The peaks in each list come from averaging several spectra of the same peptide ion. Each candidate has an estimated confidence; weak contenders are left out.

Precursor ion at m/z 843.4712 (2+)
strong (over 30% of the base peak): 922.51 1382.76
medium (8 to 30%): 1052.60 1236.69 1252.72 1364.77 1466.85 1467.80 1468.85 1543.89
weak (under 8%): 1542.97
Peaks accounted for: 922.51 b6
Assignment: [iTRAQ8plex]-GNMTVDEALK[iTRAQ8plex]
Assignment confidence: 0.60

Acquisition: The sample comes from Arabidopsis thaliana. Peptides were fragmented with CID. MS2 resolution: low (0.5 m/z tolerance).